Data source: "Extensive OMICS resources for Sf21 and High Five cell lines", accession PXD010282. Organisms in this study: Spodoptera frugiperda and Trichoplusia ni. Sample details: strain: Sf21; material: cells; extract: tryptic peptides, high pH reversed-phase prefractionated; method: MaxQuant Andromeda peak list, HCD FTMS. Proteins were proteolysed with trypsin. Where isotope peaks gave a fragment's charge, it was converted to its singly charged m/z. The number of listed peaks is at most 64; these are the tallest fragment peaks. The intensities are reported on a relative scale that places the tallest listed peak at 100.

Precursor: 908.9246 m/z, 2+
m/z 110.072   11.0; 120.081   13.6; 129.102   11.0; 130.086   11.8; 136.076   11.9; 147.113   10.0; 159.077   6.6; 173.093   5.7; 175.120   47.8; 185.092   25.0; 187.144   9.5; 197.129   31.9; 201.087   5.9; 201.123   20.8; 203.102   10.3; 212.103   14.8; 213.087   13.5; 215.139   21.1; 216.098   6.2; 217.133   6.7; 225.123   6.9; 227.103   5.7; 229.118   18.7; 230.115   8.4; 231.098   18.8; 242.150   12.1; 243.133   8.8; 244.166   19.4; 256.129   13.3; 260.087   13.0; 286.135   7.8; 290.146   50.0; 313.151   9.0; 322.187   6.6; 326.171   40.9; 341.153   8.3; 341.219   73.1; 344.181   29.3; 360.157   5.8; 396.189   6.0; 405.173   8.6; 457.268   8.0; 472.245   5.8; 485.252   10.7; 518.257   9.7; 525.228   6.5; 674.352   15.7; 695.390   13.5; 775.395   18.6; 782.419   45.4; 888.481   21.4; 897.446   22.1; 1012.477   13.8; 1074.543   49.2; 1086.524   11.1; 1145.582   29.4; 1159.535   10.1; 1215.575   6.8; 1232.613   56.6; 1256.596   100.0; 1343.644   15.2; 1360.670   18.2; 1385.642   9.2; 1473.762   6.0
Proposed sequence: TTAGTEPFDDSPIYFR
Confidence: 99%
Other possibilities: none found
Formula: C82H117N19O28 | Monoisotopic mass: 1815.8315 Da | Mass error: +1.7 ppm | Matched intensity: 33% | Bond coverage: 11 of 15 | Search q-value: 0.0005 | Residues whose order the peaks leave open: A3-T5, P12-I13
Marked peaks:
m/z 110.072   11.0 "n/a"; 120.081   13.6 "immonium F"; 129.102   11.0 "n/a"; 130.086   11.8 "n/a"; 136.076   11.9 "immonium Y"; 147.113   10.0 "n/a"; 159.077   6.6 "n/a"; 173.093   5.7 "n/a"; 175.120   47.8 "y1"; 185.092   25.0 "b2-18"; 187.144   9.5 "n/a"; 197.129   31.9 "n/a"; 201.087   5.9 "n/a"; 201.123   20.8 "n/a"; 203.102   10.3 "b2"; 212.103   14.8 "internal TAG-18"; 213.087   13.5 "n/a"; 215.139   21.1 "n/a"; 216.098   6.2 "n/a"; 217.133   6.7 "n/a"; 225.123   6.9 "n/a"; 227.103   5.7 "n/a"; 229.118   18.7 "n/a"; 230.115   8.4 "internal TAG"; 231.098   18.8 "n/a"; 242.150   12.1 "n/a"; 243.133   8.8 "n/a"; 244.166   19.4 "n/a"; 256.129   13.3 "b3-18"; 260.087   13.0 "n/a"; 286.135   7.8 "n/a"; 290.146   50.0 "n/a"; 313.151   9.0 "b4-18"; 322.187   6.6 "y2"; 326.171   40.9 "n/a"; 341.153   8.3 "n/a"; 341.219   73.1 "n/a"; 344.181   29.3 "n/a"; 360.157   5.8 "internal PFD"; 396.189   6.0 "n/a"; 405.173   8.6 "n/a"; 457.268   8.0 "n/a"; 472.245   5.8 "n/a"; 485.252   10.7 "y3"; 518.257   9.7 "n/a"; 525.228   6.5 "n/a"; 674.352   15.7 "n/a"; 695.390   13.5 "y5"; 775.395   18.6 "n/a"; 782.419   45.4 "y6"; 888.481   21.4 "n/a"; 897.446   22.1 "y7"; 1012.477   13.8 "y8"; 1074.543   49.2 "n/a"; 1086.524   11.1 "n/a"; 1145.582   29.4 "n/a"; 1159.535   10.1 "y9"; 1215.575   6.8 "n/a"; 1232.613   56.6 "n/a"; 1256.596   100.0 "y10"; 1343.644   15.2 "n/a"; 1360.670   18.2 "n/a"; 1385.642   9.2 "y11"; 1473.762   6.0 "n/a"